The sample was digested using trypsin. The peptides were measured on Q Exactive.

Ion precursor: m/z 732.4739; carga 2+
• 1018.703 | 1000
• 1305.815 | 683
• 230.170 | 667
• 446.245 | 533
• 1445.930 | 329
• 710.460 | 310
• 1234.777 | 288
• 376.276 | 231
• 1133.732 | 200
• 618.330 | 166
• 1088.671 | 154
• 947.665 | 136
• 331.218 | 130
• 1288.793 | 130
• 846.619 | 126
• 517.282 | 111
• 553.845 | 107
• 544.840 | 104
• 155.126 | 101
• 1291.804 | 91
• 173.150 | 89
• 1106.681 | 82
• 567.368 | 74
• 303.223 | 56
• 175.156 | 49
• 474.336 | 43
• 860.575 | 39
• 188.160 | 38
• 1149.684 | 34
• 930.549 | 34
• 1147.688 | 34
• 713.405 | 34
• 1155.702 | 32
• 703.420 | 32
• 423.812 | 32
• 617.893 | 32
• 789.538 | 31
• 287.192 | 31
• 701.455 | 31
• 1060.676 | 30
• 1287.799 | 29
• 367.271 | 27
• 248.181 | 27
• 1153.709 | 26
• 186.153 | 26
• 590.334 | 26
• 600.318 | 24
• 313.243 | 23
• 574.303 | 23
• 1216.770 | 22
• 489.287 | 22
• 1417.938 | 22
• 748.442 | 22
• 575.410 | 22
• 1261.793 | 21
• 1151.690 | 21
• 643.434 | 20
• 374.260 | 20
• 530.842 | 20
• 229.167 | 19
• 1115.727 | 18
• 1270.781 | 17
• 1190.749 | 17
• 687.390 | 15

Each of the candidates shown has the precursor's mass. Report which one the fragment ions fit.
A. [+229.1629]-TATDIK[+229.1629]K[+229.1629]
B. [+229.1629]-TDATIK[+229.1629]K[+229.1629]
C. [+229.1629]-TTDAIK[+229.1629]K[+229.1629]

Option B, [+229.1629]-TDATIK[+229.1629]K[+229.1629]. Matches (b and y ions) = 8 for A, 13 for B and 8 for C.

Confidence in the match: 98%
Matched peaks: 376.276 = y1, 846.619 = y3, 947.665 = y4, 474.336 = y4(2+), 1018.703 = y5, 1133.732 = y6, 567.368 = y6(2+), 331.218 = b1, 446.245 = b2, 517.282 = b3, 618.330 = b4, 1088.671 = b6, 544.840 = b6(2+), 1115.727 = y6-H2O, 600.318 = b4-H2O, 713.405 = b5-H2O, 303.223 = a1, 489.287 = a3, 590.334 = a4, 1060.676 = a6, 643.434 = internal ATIK[+229.1629], 230.170 = tag ion